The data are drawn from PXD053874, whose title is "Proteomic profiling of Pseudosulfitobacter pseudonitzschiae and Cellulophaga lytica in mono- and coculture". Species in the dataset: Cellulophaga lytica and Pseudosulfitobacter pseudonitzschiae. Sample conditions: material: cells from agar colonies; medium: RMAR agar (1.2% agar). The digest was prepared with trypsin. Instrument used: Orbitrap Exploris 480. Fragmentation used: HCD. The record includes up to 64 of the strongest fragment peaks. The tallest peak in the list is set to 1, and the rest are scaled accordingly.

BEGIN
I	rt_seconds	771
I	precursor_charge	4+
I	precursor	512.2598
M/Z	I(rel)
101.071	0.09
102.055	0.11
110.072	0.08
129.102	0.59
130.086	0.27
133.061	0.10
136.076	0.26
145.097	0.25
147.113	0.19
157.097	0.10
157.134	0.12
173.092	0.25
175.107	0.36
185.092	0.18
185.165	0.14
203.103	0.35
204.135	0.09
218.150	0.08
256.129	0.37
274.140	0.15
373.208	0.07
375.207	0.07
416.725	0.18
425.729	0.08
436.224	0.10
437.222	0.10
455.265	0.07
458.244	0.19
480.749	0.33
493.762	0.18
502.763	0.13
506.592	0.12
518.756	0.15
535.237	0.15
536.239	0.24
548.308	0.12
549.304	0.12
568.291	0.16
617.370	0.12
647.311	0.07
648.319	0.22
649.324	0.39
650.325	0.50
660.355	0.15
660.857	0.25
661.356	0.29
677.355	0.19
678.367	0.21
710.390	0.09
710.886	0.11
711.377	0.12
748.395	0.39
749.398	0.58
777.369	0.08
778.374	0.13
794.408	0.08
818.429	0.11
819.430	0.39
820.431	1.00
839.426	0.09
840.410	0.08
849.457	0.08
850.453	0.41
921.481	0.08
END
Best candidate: KIIDDHQGEVYAESEKGK
ID confidence: fairly high
Competing matches: none
Mods: none; Mass error: +1.7 ppm; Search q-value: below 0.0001; Protein match: histidine kinase (Celly_3284, F0RF84); Protein positions: 499-516
Identified fragments: 129.102 [y1-18] | 850.453 [b7] | 748.395 [y7] | 130.086 [y1-17] | 136.076 [imm Y] | 147.113 [y1] | 677.355 [y6] | 416.725 [b7-18^2] | 568.291 [b10^2] | 518.756 [b9^2] | 548.308 [y5] | 102.055 [imm E] | 204.135 [y2] | 101.071 [imm Q] | 110.072 [imm H] | 425.729 [b7^2]
Likely co-fragmented peptide: TTAVLSEDGK (2+, m/z 510.76): 203.103 [b2] | 274.140 [b3] | 373.208 [b4] | 535.237 [y5] | 818.429 [y8]